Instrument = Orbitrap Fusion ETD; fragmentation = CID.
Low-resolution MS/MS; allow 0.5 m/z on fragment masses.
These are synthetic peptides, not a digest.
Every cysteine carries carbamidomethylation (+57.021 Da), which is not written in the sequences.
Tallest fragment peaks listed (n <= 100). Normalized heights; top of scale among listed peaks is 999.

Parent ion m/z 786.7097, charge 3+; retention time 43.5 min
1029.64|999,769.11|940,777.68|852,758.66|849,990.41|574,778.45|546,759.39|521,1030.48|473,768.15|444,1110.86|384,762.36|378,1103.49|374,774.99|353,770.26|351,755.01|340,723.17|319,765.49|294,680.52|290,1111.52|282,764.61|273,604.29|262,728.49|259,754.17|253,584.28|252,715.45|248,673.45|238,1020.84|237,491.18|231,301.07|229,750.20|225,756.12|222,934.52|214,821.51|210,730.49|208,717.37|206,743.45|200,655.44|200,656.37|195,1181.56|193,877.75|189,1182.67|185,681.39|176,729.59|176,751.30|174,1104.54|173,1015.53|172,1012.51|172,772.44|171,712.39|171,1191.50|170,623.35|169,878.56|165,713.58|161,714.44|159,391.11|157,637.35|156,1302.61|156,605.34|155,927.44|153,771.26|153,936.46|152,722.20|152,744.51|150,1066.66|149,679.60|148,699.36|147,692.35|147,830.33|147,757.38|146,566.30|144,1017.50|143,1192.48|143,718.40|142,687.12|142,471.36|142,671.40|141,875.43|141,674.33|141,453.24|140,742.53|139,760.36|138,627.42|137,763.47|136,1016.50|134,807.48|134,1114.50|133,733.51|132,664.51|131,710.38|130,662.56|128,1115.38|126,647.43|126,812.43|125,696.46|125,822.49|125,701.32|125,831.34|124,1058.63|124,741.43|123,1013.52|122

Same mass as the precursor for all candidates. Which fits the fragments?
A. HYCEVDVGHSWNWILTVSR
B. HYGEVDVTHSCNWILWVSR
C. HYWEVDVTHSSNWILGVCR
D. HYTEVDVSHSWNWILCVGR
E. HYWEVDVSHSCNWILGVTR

Option C. Matched b and y ions stand at 6 for A, 6 for B, 24 for C, 15 for D and 11 for E.

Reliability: 0.99
Explained peaks: 491.18 [y4]; 604.29 [y5]; 717.37 [y6]; 1017.50 [y8]; 1191.50 [y10]; 936.46 [y16^2]; 1029.64 [y17^2]; 1110.86 [y18^2]; 301.07 [b2]; 830.33 [b6]; 584.28 [b9^2]; 671.40 [b11^2]; 728.49 [b12^2]; 821.51 [b13^2]; 934.52 [b15^2]; 699.36 [y6-H2O]; 715.45 [y12^2 or b5]; 812.43 [b6-H2O or b13-H2O^2]; 1012.51 [b17^2 or b8-H2O]; 1192.48 [y10 isotope]